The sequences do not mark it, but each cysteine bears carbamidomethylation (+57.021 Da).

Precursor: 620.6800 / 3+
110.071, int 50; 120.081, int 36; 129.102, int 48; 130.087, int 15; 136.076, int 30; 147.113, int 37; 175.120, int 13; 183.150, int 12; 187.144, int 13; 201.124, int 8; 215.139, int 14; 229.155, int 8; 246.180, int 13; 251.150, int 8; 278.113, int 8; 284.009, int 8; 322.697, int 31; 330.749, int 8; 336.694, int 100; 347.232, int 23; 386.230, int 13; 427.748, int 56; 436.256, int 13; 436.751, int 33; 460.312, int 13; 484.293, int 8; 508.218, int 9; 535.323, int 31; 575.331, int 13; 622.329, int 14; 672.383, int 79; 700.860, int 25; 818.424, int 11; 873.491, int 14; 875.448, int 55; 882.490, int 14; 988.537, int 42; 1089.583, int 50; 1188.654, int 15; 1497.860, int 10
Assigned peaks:
147.113 y1
246.180 y2
347.232 y3
460.312 y4
575.331 y5
818.424 y7
875.448 y8
988.537 y9
1089.583 y10
1188.654 y11
436.256 b4
535.323 b5
672.383 b6
336.694 b6²⁺
386.230 b7²⁺
436.751 b8²⁺
700.860 b13²⁺
129.102 y1-H2O
130.087 y1-NH3
229.155 y2-NH3
873.491 y16-NH3²⁺
427.748 b8-H2O²⁺
484.293 b9-H2O²⁺
187.144 int TL-CO
201.124 int VT
215.139 int TL
110.071 H immonium
Putative IDs:
- PPIQVHVTLGNEDLTVK (very high)
Modifications: none; Chemical formula: C83H138N22O26; Precursor mass error: +1.6 ppm; Bond coverage: 12 of 16; Taxon: Homo sapiens; Order taken from the database: P1-Q4, N11-E12

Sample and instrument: Taxon: Homo sapiens. The spectra were recorded with HCD fragmentation.